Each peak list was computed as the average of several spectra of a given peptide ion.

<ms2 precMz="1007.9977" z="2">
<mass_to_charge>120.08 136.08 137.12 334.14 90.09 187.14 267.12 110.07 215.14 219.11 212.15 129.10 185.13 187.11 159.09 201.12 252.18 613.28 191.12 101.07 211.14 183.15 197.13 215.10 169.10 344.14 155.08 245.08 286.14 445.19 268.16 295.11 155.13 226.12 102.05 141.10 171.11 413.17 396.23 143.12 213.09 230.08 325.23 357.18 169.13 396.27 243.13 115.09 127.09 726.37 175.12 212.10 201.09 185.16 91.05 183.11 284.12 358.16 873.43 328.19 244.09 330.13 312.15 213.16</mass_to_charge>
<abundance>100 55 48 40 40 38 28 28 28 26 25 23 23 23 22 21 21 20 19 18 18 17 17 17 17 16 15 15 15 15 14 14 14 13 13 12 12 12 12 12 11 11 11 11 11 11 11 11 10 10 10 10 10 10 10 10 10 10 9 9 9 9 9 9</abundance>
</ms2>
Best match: TLDDVIEGADIFLGC[+57.0215]SGPK[+8.0142]
Probability: 90%
Modifications: carbamidomethylation on C15 and a heavy SILAC label on K19 | Calculated monoisotopic mass: 2013.9809 Da | Bond coverage: 8 of 18 | Protein: NADP-dependent malic enzyme (maeB, P76558)
Annotation: 120.08: F immonium; 137.12: y1-H2O; 187.14: a2; 215.14: b2; 252.18: y2; 613.28: y6; 197.13: b2-H2O; 344.14: int. LDD; 445.19: b4; 155.13: y1; 102.05: E immonium; 396.23: y4; 357.18: int. GADI; 726.37: y7; 873.43: y8; 328.19: int. DVI; 244.09: int. GAD; 330.13: int. DDV; 312.15: b3-H2O

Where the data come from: Organism: Escherichia coli. Acquired with HCD fragmentation.